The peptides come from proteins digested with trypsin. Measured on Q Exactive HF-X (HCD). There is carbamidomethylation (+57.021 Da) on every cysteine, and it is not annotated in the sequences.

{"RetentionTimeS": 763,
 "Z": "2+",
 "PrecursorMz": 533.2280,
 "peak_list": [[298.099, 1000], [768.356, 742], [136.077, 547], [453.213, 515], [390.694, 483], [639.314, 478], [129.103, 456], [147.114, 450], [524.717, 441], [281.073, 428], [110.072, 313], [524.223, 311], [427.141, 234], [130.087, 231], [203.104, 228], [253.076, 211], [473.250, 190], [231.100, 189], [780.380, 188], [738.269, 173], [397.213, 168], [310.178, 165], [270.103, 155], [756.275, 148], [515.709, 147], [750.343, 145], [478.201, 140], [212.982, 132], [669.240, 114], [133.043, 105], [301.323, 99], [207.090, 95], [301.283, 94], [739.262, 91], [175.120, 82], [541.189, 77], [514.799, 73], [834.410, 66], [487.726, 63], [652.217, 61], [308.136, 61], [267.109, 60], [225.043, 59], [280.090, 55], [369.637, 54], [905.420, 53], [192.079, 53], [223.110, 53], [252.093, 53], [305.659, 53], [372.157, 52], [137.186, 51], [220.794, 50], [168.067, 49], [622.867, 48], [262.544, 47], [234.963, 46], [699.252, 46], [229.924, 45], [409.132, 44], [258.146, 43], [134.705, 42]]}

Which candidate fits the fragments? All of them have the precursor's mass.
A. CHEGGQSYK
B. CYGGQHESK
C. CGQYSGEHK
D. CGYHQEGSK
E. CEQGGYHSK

(A)
Matched b and y ion counts: 12 for A, 3 for B, 3 for C, 3 for D and 3 for E.

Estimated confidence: confident
Explained peaks: {"H immonium": 110.072, "y1-H2O": 129.103, "y1-NH3": 130.087, "a1": 133.043, "Y immonium": 136.077, "y1": 147.114, "internal-HE": 267.109, "a2": 270.103, "b2-H2O": 280.090, "b2": 298.099, "y2": 310.178, "b7-H2O^2": 369.637, "internal-EGGQ": 372.157, "y3": 397.213, "b3-H2O": 409.132, "b3": 427.141, "y8^2": 453.213, "precursor-H2O^2": 524.223, "precursor-NH3^2": 524.717, "b5": 541.189, "y6": 639.314, "b6-NH3": 652.217, "b6": 669.240, "b7-H2O": 738.269, "b7-NH3": 739.262, "y7-H2O": 750.343, "b7": 756.275, "y7": 768.356, "y8": 905.420}